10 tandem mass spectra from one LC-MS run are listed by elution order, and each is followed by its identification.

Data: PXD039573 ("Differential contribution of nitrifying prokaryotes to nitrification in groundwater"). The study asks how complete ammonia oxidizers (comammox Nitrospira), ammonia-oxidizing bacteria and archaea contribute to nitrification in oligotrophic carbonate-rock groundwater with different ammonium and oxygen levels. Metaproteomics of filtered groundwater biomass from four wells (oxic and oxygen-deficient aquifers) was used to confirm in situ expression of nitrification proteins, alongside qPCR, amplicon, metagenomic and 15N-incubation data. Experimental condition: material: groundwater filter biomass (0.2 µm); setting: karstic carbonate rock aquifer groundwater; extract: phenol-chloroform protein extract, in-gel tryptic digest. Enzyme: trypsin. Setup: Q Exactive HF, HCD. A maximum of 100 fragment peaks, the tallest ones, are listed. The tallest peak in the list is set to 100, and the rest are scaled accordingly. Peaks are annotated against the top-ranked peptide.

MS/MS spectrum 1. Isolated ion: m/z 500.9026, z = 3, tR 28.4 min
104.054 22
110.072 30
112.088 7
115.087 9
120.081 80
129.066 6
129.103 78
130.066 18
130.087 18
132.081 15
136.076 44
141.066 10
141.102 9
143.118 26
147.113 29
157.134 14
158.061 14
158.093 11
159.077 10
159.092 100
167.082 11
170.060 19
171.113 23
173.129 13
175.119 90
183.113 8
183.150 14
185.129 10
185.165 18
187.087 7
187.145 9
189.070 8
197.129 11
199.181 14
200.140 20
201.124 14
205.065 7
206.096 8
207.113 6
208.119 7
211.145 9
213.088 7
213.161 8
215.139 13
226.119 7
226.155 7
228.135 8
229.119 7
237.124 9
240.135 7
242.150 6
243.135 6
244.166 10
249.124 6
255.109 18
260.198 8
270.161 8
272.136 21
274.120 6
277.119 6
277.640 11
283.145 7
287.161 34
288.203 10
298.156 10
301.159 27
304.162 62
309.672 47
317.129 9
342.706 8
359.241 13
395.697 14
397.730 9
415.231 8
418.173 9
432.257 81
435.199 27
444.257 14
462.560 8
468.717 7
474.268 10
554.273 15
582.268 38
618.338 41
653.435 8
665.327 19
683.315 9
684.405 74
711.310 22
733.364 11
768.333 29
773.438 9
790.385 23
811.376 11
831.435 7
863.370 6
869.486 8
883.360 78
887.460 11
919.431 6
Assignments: 175.119 (y(1)+) | 304.162 (y(2)+) | 432.257 (y(3)+) | 618.338 (y(4)+) | 309.672 (y(4)++) | 733.364 (y(5)+) | 790.385 (y(6)+) | 395.697 (y(6)++) | 919.431 (y(7)+) | 462.560 (y(10)+++) | 272.136 (b(2)+) | 435.199 (b(3)+) | 582.268 (b(4)+) | 711.310 (b(5)+) | 768.333 (b(6)+) | 883.360 (b(7)+) | 158.093 (y(1)-NH3+) | 415.231 (y(3)-NH3+) | 208.119 (y(3)-NH3++) | 301.159 (y(4)-NH3++) | 255.109 (b(2)-NH3+) | 418.173 (b(3)-NH3+) | 554.273 (a(4)+) | 683.315 (a(5)+) | 249.124 (int(FE-CO)) | 277.119 (int(FE)) | 112.088 (imm(R-NH3)) | 120.081 (imm(F)) | 136.076 (imm(Y)) | 159.092 (imm(W))
Proposed sequence: DRYFEGDWKER (confidence 99%)
Theoretical neutral mass: 1499.6793 Da; Precursor mass error: +4.4 ppm

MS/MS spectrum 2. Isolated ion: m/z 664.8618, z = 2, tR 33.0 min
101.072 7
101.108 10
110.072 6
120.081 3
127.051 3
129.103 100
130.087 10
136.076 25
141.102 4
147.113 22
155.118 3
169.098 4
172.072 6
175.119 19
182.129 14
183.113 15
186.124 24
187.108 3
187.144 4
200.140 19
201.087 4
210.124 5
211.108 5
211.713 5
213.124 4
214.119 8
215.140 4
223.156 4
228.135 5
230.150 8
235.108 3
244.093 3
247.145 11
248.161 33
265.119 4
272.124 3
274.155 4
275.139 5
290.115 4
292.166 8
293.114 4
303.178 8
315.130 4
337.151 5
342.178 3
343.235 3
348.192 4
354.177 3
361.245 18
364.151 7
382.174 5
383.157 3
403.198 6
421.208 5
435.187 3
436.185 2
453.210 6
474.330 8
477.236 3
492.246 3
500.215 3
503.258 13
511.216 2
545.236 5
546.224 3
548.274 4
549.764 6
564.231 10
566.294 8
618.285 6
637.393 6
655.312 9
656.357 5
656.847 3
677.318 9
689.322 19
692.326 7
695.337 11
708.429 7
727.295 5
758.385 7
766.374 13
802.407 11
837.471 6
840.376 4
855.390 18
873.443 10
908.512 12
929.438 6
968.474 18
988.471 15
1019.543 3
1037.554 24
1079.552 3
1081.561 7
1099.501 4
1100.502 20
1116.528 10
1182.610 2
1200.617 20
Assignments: 147.113 (y(1)+) | 248.161 (y(2)+) | 361.245 (y(3)+) | 474.330 (y(4)+) | 637.393 (y(5)+) | 708.429 (y(6)+) | 837.471 (y(7)+) | 908.512 (y(8)+) | 1037.554 (y(9)+) | 1200.617 (y(10)+) | 292.166 (b(2)+) | 421.208 (b(3)+) | 492.246 (b(4)+) | 692.326 (b(6)+) | 855.390 (b(7)+) | 968.474 (b(8)+) | 1081.561 (b(9)+) | 1182.610 (b(10)+) | 129.103 (y(1)-H2O+) | 130.087 (y(1)-NH3+) | 230.150 (y(2)-H2O+) | 343.235 (y(3)-H2O+) | 1019.543 (y(9)-H2O+) | 274.155 (b(2)-H2O+) | 275.139 (b(2)-NH3+) | 403.198 (b(3)-H2O+) | 101.108 (a(1)+) | 272.124 (int(AEA)) | 348.192 (int(AYI)) | 364.151 (int(YEA)) | 435.187 (int(AEAY)) | 477.236 (int(EAYI)) | 136.076 (imm(Y))
Proposed sequence: KYEAEAYILTK (confidence 99%)
Theoretical neutral mass: 1327.7024 Da; Precursor mass error: +5.0 ppm

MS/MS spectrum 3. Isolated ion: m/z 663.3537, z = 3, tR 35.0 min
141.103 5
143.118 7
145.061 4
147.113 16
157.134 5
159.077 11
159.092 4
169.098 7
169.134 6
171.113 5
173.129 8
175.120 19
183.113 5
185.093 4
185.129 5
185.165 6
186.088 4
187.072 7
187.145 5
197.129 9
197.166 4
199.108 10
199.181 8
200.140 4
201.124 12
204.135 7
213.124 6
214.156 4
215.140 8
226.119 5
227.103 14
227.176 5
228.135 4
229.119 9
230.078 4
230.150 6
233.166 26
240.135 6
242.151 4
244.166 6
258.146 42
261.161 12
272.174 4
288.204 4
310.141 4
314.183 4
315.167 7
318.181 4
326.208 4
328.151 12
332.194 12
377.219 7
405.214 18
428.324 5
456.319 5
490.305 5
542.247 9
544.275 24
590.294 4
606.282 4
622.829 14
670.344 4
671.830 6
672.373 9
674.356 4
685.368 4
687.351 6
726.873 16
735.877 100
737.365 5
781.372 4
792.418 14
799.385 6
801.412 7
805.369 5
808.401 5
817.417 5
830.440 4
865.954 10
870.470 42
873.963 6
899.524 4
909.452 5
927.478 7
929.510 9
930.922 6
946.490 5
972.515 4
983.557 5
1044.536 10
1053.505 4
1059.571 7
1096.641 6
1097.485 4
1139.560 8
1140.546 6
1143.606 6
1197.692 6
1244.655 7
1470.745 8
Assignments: 147.113 (y(1)+) | 204.135 (y(2)+) | 332.194 (y(3)+) | 544.275 (y(5)+) | 672.373 (y(6)+) | 801.412 (y(7)+) | 929.510 (y(8)+) | 1044.536 (y(9)+) | 1143.606 (y(10)+) | 1244.655 (y(11)+) | 622.829 (y(11)++) | 687.351 (y(12)++) | 1470.745 (y(13)+) | 735.877 (y(13)++) | 792.418 (y(14)++) | 865.954 (y(15)++) | 145.061 (b(2)+) | 258.146 (b(3)+) | 405.214 (b(4)+) | 314.183 (y(3)-H2O+) | 315.167 (y(3)-NH3+) | 726.873 (y(13)-H2O++) | 240.135 (b(3)-H2O+) | 230.150 (a(3)+) | 377.219 (a(4)+) | 143.118 (int(GI-CO)) | 171.113 (int(GI)) | 173.129 (int(TV-CO)) | 183.113 (int(TV-H2O)) | 186.088 (int(QG)) | 199.108 (int(PE-CO)) | 201.124 (int(TV)) | 227.103 (int(PE)) | 233.166 (int(IF-CO)) | 261.161 (int(IF)) | 310.141 (int(PET-H2O)) | 318.181 (int(GIF)) | 328.151 (int(PET)) | 542.247 (int(PETVD)) | 670.344 (int(PETVDK))
Proposed sequence: SGIFIPETVDKEKPDQGK (confidence 99%)
Theoretical neutral mass: 1987.0262 Da; Precursor mass error: +6.6 ppm

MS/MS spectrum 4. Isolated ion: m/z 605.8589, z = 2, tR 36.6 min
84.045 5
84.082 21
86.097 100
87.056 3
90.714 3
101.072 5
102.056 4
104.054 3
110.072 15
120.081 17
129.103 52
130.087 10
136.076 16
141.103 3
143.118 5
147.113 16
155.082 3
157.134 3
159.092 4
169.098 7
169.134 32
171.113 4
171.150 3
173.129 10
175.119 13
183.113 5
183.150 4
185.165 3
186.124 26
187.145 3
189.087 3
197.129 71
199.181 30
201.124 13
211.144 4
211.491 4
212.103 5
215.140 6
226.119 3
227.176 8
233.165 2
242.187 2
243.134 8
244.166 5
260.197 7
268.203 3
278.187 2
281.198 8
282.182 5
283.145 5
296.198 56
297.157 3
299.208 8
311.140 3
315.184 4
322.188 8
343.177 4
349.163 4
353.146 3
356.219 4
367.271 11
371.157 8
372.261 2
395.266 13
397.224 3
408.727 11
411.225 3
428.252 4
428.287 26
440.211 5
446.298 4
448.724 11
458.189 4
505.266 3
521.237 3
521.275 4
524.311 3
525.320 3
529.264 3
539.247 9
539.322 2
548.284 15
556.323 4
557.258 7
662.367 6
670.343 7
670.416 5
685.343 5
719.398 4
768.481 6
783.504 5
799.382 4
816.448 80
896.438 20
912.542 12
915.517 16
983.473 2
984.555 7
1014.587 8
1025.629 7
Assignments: 147.113 (y(1)+) | 260.197 (y(2)+) | 446.298 (y(4)+) | 662.367 (y(6)+) | 719.398 (y(7)+) | 816.448 (y(8)+) | 408.727 (y(8)++) | 915.517 (y(9)+) | 1014.587 (y(10)+) | 556.323 (y(11)++) | 197.129 (b(2)+) | 296.198 (b(3)+) | 395.266 (b(4)+) | 129.103 (y(1)-H2O+) | 130.087 (y(1)-NH3+) | 242.187 (y(2)-H2O+) | 428.287 (y(4)-H2O+) | 278.187 (b(3)-H2O+) | 169.134 (a(2)+) | 268.203 (a(3)+) | 367.271 (a(4)+) | 155.082 (int(PG)) | 371.157 (int(PGSE)) | 458.189 (int(PGSES)) | 557.258 (int(PGSESV)) | 84.045 (imm(E-H2O)) | 84.082 (imm(K-NH3)) | 86.097 (imm(L/I)) | 102.056 (imm(E))
Proposed sequence: VPVVPGSESVIK (confidence 99%)
Theoretical neutral mass: 1209.6969 Da; Precursor mass error: +5.2 ppm

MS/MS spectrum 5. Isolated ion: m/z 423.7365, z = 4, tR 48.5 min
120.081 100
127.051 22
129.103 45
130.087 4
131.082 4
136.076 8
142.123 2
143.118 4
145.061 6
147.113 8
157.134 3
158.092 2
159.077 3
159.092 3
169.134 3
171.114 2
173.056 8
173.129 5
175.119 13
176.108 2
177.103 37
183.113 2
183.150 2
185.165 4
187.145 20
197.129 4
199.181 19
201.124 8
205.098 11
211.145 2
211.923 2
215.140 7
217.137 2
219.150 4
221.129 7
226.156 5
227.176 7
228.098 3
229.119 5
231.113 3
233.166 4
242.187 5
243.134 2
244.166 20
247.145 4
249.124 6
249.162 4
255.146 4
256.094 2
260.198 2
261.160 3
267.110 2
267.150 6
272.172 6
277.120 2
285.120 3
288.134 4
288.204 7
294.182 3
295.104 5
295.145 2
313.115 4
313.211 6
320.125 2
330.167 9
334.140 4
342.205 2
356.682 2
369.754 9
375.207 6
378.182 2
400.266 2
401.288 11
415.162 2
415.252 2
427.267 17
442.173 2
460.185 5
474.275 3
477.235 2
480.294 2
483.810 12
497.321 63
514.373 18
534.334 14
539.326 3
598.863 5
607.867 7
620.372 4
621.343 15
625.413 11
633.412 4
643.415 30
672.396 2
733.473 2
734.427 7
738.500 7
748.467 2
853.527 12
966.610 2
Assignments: 175.119 (y(1)+) | 272.172 (y(2)+) | 400.266 (y(3)+) | 497.321 (y(4)+) | 249.162 (y(4)++) | 625.413 (y(5)+) | 313.211 (y(5)++) | 738.500 (y(6)+) | 369.754 (y(6)++) | 853.527 (y(7)+) | 427.267 (y(7)++) | 966.610 (y(8)+) | 483.810 (y(8)++) | 534.334 (y(9)++) | 607.867 (y(10)++) | 173.056 (b(2)+) | 158.092 (y(1)-NH3+) | 255.146 (y(2)-NH3+) | 480.294 (y(4)-NH3+) | 598.863 (y(10)-H2O++) | 672.396 (y(11)-H2O++) | 313.115 (b(4)-H2O+) | 460.185 (b(5)-H2O+) | 145.061 (a(2)+) | 330.167 (int(TID)) | 342.205 (int(IDL)) | 477.235 (int(FTID)) | 120.081 (imm(F))
Proposed sequence: GDGTFFTIDLKPKPR (confidence 99%)
Theoretical neutral mass: 1690.9043 Da; Precursor mass error: +7.5 ppm

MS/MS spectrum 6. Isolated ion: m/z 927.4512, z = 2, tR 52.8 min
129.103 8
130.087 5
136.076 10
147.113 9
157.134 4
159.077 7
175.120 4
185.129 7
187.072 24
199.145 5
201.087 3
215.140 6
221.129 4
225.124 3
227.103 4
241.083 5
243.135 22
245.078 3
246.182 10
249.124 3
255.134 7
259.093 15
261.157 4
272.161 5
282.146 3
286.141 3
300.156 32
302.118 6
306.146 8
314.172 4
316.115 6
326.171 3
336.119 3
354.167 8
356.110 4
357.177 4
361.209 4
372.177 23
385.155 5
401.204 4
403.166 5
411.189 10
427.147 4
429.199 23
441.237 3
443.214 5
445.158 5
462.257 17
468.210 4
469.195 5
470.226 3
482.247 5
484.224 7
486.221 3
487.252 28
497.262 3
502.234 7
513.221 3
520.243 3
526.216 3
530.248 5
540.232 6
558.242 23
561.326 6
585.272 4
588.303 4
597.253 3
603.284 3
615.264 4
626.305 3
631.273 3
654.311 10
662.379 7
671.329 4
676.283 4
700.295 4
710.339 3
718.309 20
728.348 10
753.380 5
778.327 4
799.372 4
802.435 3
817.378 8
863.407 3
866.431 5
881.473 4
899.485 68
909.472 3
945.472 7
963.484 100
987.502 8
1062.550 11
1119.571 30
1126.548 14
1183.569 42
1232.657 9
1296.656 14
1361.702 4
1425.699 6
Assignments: 147.113 (y(1)+) | 246.182 (y(2)+) | 361.209 (y(3)+) | 462.257 (y(4)+) | 561.326 (y(5)+) | 662.379 (y(6)+) | 866.431 (y(8)+) | 963.484 (y(9)+) | 482.247 (y(9)++) | 1126.548 (y(10)+) | 1183.569 (y(11)+) | 1296.656 (y(12)+) | 1425.699 (y(13)+) | 187.072 (b(2)+) | 300.156 (b(3)+) | 429.199 (b(4)+) | 558.242 (b(5)+) | 671.329 (b(6)+) | 728.348 (b(7)+) | 129.103 (y(1)-H2O+) | 130.087 (y(1)-NH3+) | 802.435 (y(8)-CH4SO+) | 899.485 (y(9)-CH4SO+) | 945.472 (y(9)-H2O+) | 1062.550 (y(10)-CH4SO+) | 1119.571 (y(11)-CH4SO+) | 1232.657 (y(12)-CH4SO+) | 1361.702 (y(13)-CH4SO+) | 282.146 (b(3)-H2O+) | 411.189 (b(4)-H2O+) | 540.232 (b(5)-H2O+) | 710.339 (b(7)-H2O+) | 159.077 (a(2)+) | 272.161 (a(3)+) | 401.204 (a(4)+) | 530.248 (a(5)+) | 157.134 (int(AL-CO)) | 185.129 (int(AL)) | 215.140 (int(LE-CO)) | 225.124 (int(LE-H2O)) | 241.083 (int(EE-H2O)) | 243.135 (int(LE)) | 259.093 (int(EE)) | 302.118 (int(PGM(+15.99))) | 314.172 (int(ALE)) | 354.167 (int(LEE-H2O)) | 372.177 (int(LEE)) | 403.166 (int(PGM(+15.99)T)) | 443.214 (int(ALEE)) | 502.234 (int(PGM(+15.99)TV)) | 603.284 (int(PGM(+15.99)TVT)) | 136.076 (imm(Y))
Proposed sequence: DALEELGYPGM(+15.99)TVTDVK (confidence 99%)
Theoretical neutral mass: 1852.8764 Da; Precursor mass error: +6.1 ppm

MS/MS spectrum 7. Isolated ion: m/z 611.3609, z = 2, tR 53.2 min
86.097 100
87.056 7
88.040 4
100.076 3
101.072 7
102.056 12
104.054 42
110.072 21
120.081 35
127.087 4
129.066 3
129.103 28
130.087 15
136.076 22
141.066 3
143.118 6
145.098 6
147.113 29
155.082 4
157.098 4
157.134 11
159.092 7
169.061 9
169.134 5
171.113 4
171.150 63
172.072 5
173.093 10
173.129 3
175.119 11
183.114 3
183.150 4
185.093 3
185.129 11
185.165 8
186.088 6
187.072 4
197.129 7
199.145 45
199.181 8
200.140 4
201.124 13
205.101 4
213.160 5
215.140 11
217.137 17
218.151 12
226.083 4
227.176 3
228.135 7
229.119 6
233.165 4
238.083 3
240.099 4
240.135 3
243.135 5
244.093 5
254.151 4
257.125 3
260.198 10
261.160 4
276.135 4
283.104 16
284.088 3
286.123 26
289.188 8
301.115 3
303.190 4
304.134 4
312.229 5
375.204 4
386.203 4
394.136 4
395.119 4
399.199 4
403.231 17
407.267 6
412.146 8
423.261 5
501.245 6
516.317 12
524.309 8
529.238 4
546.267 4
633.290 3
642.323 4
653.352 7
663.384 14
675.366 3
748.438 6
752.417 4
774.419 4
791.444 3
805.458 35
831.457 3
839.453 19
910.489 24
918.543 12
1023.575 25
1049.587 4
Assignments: 147.113 (y(1)+) | 260.198 (y(2)+) | 423.261 (y(3)+) | 524.309 (y(4)+) | 653.352 (y(5)+) | 752.417 (y(6)+) | 839.453 (y(7)+) | 910.489 (y(8)+) | 1023.575 (y(9)+) | 199.145 (b(2)+) | 312.229 (b(3)+) | 129.103 (y(1)-H2O+) | 130.087 (y(1)-NH3+) | 171.150 (a(2)+) | 86.097 (imm(L/I)) | 102.056 (imm(E)) | 136.076 (imm(Y))
Proposed sequence: VVIASVETYLK (confidence 99%)
Theoretical neutral mass: 1220.7016 Da; Precursor mass error: +4.6 ppm

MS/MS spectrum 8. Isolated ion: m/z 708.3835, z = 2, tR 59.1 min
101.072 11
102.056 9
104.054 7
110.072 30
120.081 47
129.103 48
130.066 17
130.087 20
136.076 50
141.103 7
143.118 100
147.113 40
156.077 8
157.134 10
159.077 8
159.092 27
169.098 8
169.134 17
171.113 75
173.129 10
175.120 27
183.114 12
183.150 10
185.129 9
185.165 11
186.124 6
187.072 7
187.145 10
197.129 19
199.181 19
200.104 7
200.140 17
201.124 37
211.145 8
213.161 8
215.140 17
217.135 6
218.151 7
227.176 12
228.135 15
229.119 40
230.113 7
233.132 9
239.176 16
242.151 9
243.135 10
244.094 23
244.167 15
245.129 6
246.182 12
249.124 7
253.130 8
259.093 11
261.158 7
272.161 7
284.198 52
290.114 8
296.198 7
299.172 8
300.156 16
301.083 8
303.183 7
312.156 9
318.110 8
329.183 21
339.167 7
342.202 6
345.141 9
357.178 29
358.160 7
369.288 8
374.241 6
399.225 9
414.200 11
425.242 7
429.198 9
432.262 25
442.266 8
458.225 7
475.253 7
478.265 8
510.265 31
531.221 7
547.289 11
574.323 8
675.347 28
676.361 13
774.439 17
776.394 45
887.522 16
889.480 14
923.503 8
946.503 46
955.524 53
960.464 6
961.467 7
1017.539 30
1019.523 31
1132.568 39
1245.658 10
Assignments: 147.113 (y(1)+) | 246.182 (y(2)+) | 432.262 (y(3)+) | 547.289 (y(4)+) | 675.347 (y(6)+) | 776.394 (y(7)+) | 889.480 (y(8)+) | 946.503 (y(9)+) | 1017.539 (y(10)+) | 1132.568 (y(11)+) | 1245.658 (y(12)+) | 171.113 (b(2)+) | 284.198 (b(3)+) | 399.225 (b(4)+) | 129.103 (y(1)-H2O+) | 130.087 (y(1)-NH3+) | 143.118 (a(2)+) | 230.113 (int(TGA)) | 242.151 (int(AGL)) | 244.094 (int(DAG)) | 272.161 (int(GLT)) | 300.156 (int(IDA)) | 329.183 (int(GLTG)) | 342.202 (int(IID)) | 345.141 (int(TGAD)) | 357.178 (int(IDAG)) | 159.092 (imm(W))
Proposed sequence: GIIDAGLTGADWVK (confidence 99%)
Theoretical neutral mass: 1414.7456 Da; Precursor mass error: +4.8 ppm

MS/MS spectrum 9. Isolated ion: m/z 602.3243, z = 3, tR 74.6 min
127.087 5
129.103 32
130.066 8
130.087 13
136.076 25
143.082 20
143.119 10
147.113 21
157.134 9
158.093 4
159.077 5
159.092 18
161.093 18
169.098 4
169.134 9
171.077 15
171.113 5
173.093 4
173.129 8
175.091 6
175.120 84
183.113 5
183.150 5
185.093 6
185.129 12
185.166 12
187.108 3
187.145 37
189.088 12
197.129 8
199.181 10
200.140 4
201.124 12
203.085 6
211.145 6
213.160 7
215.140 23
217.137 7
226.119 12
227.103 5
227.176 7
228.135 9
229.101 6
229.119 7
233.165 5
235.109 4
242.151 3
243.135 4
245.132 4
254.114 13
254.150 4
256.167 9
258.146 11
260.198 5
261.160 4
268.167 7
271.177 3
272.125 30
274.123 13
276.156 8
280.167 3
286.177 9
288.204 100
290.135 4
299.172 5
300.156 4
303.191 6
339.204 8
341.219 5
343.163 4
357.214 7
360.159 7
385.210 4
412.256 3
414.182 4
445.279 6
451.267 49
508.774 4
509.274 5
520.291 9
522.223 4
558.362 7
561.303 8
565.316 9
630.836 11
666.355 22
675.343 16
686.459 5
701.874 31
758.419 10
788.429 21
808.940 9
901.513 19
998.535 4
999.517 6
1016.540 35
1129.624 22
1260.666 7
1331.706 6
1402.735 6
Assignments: 147.113 (y(1)+) | 276.156 (y(2)+) | 561.303 (y(4)+) | 675.343 (y(5)+) | 788.429 (y(6)+) | 901.513 (y(7)+) | 1016.540 (y(8)+) | 508.774 (y(8)++) | 1129.624 (y(9)+) | 565.316 (y(9)++) | 1260.666 (y(10)+) | 630.836 (y(10)++) | 1331.706 (y(11)+) | 666.355 (y(11)++) | 1402.735 (y(12)+) | 701.874 (y(12)++) | 758.419 (y(13)++) | 808.940 (y(14)++) | 189.088 (b(2)+) | 290.135 (b(3)+) | 129.103 (y(1)-H2O+) | 130.087 (y(1)-NH3+) | 258.146 (y(2)-H2O+) | 998.535 (y(8)-H2O+) | 171.077 (b(2)-H2O+) | 272.125 (b(3)-H2O+) | 385.210 (b(4)-H2O+) | 999.517 (b(10)-H2O+) | 161.093 (a(2)+) | 256.167 (int(LAA)) | 268.167 (int(TLA-H2O)) | 274.123 (int(AAM)) | 286.177 (int(TLA)) | 341.219 (int(LIN)) | 357.214 (int(TLAA)) | 360.159 (int(MID))
Proposed sequence: STTLAAMIDLINREEK (confidence 99%)
Theoretical neutral mass: 1803.9400 Da; Precursor mass error: +6.1 ppm

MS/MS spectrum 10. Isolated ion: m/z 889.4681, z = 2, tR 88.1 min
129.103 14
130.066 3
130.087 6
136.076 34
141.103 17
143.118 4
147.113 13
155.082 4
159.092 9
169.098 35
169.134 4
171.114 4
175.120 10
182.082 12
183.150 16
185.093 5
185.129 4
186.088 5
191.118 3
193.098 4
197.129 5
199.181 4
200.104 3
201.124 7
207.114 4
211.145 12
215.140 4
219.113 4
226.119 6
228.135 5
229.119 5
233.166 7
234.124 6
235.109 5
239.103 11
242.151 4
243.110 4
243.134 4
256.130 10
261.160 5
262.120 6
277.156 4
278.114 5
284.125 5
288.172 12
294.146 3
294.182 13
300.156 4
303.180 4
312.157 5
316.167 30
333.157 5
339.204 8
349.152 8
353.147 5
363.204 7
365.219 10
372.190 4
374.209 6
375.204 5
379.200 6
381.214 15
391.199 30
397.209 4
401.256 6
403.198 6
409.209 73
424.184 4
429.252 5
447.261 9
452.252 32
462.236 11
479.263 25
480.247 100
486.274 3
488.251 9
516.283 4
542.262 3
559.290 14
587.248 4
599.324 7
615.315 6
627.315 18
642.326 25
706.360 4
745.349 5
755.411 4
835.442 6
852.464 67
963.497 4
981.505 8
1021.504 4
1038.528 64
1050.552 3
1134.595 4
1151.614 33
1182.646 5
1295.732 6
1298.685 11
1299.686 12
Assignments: 147.113 (y(1)+) | 294.182 (y(2)+) | 365.219 (y(3)+) | 479.263 (y(4)+) | 642.326 (y(5)+) | 755.411 (y(6)+) | 852.464 (y(7)+) | 981.505 (y(8)+) | 1038.528 (y(9)+) | 1151.614 (y(10)+) | 1298.685 (y(11)+) | 312.157 (b(3)+) | 409.209 (b(4)+) | 480.247 (b(5)+) | 627.315 (b(6)+) | 129.103 (y(1)-H2O+) | 130.087 (y(1)-NH3+) | 277.156 (y(2)-NH3+) | 835.442 (y(7)-NH3+) | 963.497 (y(8)-H2O+) | 1021.504 (y(9)-NH3+) | 1134.595 (y(10)-NH3+) | 207.114 (b(2)-H2O+) | 294.146 (b(3)-H2O+) | 391.199 (b(4)-H2O+) | 462.236 (b(5)-H2O+) | 197.129 (a(2)+) | 381.214 (a(4)+) | 452.252 (a(5)+) | 599.324 (a(6)+) | 141.103 (int(PA-CO)) | 143.118 (int(LG-CO)) | 169.098 (int(PA)) | 171.114 (int(LG)) | 183.150 (int(PI-CO)) | 185.093 (int(SP)) | 186.088 (int(NA)) | 191.118 (int(AF-CO)) | 201.124 (int(LS)) | 211.145 (int(PI)) | 219.113 (int(AF)) | 233.166 (int(FL-CO)) | 256.130 (int(SPA)) | 261.160 (int(FL)) | 278.114 (int(YN)) | 284.125 (int(GEP)) | 300.156 (int(LGE)) | 316.167 (int(PAF)) | 333.157 (int(NAF)) | 349.152 (int(YNA)) | 374.209 (int(PIY)) | 397.209 (int(LGEP)) | 403.198 (int(SPAF)) | 429.252 (int(PAFL)) | 486.274 (int(PAFLG)) | 488.251 (int(PIYN)) | 559.290 (int(PIYNA)) | 615.315 (int(PAFLGE)) | 706.360 (int(PIYNAF)) | 136.076 (imm(Y)) | 1299.686 (y(11)+ isotope)
Proposed sequence: (-17.03)-QLSPAFLGEPIYNAFK (confidence 99%)
Theoretical neutral mass: 1776.9087 Da; Precursor mass error: +7.3 ppm